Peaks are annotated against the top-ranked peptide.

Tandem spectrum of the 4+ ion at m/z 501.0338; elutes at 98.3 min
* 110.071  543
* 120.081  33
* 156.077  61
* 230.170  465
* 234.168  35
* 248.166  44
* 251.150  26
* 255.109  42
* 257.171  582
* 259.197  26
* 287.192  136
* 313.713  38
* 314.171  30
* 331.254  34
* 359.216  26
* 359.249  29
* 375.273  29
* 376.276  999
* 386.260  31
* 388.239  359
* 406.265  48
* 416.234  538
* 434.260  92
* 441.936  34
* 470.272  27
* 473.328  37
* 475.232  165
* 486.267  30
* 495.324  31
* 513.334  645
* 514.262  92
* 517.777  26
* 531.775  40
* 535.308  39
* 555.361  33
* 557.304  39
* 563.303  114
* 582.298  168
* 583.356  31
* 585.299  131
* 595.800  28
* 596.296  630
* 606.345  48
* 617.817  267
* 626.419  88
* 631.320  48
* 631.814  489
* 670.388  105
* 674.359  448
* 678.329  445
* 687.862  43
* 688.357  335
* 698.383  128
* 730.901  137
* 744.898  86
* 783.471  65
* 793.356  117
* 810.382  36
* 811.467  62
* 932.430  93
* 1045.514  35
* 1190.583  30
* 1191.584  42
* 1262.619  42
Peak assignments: 376.276 (y1 +K(tmt)) | 513.334 (y2 +H) | 257.171 (y2²⁺) | 626.419 (y3 +L) | 313.713 (y3²⁺) | 441.936 (y9³⁺) | 287.192 (b1 +(tmt)-G) | 434.260 (b2 +F) | 563.303 (b3 +E) | 678.329 (b4 +D) | 793.356 (b5 +D) | 475.232 (b6²⁺ +R) | 531.775 (b7²⁺ +I) | 1191.584 (b8 +E) | 596.296 (b8²⁺) | 1262.619 (b9 +A) | 631.814 (b9²⁺) | 688.357 (b10²⁺ +L) | 744.898 (b11²⁺ +L) | 359.249 (y1-NH3) | 495.324 (y2-H2O) | 932.430 (b6-NH3) | 1045.514 (b7-NH3) | 259.197 (a1) | 406.265 (a2) | 535.308 (a3) | 251.150 (int. LH) | 314.171 (int. IEA) | 470.272 (int. RIEA) | 514.262 (int. DRIE) | 110.071 (imm(H)) | 120.081 (imm(F)) | 230.170 (tag ion)
Sequences that fit: {"(tmt)-GFEDDRIEALLHK(tmt)": "almost certain, 99%"}
Elemental formula: C84[13C]8H147N21[15N]2O26
Calculated monoisotopic mass: 2000.1097 Da
Error: -1.8 ppm
Share of listed intensity explained: 68%
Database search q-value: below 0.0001
Source protein: Presequence protease, mitochondrial (Pitrm1, Q8K411)
Taxon: Mus musculus
Precursor neutral mass: 2000.106 Da

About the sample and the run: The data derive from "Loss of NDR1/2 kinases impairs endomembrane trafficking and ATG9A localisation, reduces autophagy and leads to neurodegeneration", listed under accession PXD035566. The sample derives from Mus musculus. The sample: strain: C57BL/6J background; material: hippocampus; time: postnatal day 20; extract: total proteome (phospho-enrichment flow-through), high-pH reversed-phase fraction; tmt mix: 5 control and 5 Ndr1/2 double knockout hippocampi; fraction: high-pH fraction 4. The digest was prepared with trypsin. Acquisition: HCD on Orbitrap Eclipse.